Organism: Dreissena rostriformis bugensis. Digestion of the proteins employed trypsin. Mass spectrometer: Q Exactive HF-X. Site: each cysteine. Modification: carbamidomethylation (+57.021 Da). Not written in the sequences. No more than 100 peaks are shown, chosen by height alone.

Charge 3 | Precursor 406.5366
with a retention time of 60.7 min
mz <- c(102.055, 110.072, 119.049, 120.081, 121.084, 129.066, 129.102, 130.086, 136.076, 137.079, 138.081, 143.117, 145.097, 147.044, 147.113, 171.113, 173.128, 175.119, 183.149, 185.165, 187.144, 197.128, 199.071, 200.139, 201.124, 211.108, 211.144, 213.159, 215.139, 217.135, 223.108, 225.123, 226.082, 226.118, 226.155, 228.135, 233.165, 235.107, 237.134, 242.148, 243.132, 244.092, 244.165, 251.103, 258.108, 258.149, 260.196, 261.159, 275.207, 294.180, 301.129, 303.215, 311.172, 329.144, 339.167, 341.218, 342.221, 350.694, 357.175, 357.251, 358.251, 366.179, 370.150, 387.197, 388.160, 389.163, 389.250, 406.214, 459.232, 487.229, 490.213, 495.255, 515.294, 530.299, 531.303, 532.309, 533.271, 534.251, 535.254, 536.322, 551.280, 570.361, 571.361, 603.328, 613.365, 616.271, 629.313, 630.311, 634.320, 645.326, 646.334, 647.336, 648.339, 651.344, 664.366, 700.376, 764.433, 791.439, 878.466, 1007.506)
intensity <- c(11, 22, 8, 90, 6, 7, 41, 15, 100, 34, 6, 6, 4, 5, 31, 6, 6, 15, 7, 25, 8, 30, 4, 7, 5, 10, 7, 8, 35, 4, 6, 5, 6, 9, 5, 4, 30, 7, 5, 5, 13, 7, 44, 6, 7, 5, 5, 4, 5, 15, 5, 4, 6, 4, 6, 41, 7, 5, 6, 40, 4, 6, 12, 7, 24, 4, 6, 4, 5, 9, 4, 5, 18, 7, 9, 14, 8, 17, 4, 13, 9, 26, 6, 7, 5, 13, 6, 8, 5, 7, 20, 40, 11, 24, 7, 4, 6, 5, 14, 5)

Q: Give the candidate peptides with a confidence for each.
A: SYHVEFNPPK 99%

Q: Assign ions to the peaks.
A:
102.055  imm E
110.072  imm H
120.081  imm F
121.084  imm F+i
129.102  y1-H2O
130.086  y1-NH3
136.076  imm Y
147.113  y1
171.113  y3²⁺
223.108  a2
226.155  y2-H2O
228.135  y4²⁺
244.165  y2
251.103  b2
341.218  y3
342.221  y3+i
366.179  internal HVE
370.150  b3-H2O
388.160  b3
389.163  b3+i
459.232  a4
487.229  b4
616.271  b5

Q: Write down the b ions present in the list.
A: b2, b3, b4 and b5.

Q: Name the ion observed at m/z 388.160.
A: You are looking at b3 at m/z 388.160, which corresponds to the first 3 residues (SYH), charge 1+.